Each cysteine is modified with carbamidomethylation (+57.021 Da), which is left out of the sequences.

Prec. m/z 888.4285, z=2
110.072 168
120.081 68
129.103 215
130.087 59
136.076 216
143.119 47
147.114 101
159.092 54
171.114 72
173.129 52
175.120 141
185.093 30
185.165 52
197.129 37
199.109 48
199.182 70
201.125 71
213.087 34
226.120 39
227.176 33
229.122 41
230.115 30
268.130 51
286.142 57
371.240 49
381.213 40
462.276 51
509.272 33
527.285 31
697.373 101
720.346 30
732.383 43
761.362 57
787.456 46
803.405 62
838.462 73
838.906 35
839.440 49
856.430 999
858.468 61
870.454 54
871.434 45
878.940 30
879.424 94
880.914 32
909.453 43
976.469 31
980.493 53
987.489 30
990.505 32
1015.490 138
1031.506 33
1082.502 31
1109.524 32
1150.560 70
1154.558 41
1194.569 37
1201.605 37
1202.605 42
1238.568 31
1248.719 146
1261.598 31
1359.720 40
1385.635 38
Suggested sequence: GLRFEEAPDYM[Oxidation]YLR
Chance of being right: 0.90
Mods: oxidation on M11 | Formula: C80H118N20O24S | Matched intensity: 48% | Bond coverage: 5 of 13 | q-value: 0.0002 | Protein match: Casein kinase I isoform alpha (CSNK1A1, P48729) | Position in protein: 265-278 | Precursor neutral mass: 1774.842 Da | Order not fixed by the main ion series: G1-L2, R3-E6, P8-D9, Y10-L13
Peak labels:
110.072 168 ?
120.081 68 imm(F)
129.103 215 ?
130.087 59 ?
136.076 216 imm(Y)
143.119 47 a2
147.114 101 ?
159.092 54 ?
171.114 72 b2
173.129 52 ?
175.120 141 y1
185.093 30 ?
185.165 52 ?
197.129 37 ?
199.109 48 ?
199.182 70 ?
201.125 71 ?
213.087 34 ?
226.120 39 ?
227.176 33 ?
229.122 41 ?
230.115 30 ?
268.130 51 ?
286.142 57 ?
371.240 49 ?
381.213 40 ?
462.276 51 ?
509.272 33 ?
527.285 31 ?
697.373 101 y5-64
720.346 30 ?
732.383 43 b6
761.362 57 y5
787.456 46 ?
803.405 62 b7
838.462 73 ?
838.906 35 ?
839.440 49 ?
856.430 999 precursor-64(2+)
858.468 61 ?
870.454 54 ?
871.434 45 ?
878.940 30 ?
879.424 94 precursor-18(2+)
880.914 32 ?
909.453 43 y7-64
976.469 31 ?
980.493 53 y8-64
987.489 30 a9
990.505 32 ?
1015.490 138 b9
1031.506 33 ?
1082.502 31 ?
1109.524 32 ?
1150.560 70 ?
1154.558 41 ?
1194.569 37 ?
1201.605 37 ?
1202.605 42 ?
1238.568 31 y10-64
1248.719 146 ?
1261.598 31 b11-64
1359.720 40 ?
1385.635 38 y11-64

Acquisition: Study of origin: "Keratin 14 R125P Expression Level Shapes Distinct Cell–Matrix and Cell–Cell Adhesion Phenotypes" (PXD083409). Sample organism: Homo sapiens. Sample details: material: integrin adhesion complexes from keratinocytes; time: 72 h culture; extract: DTBP-crosslinked integrin adhesion complex isolation, in-gel trypsin digestion. Digestion was done with trypsin. For these measurements the instrument was Q Exactive HF.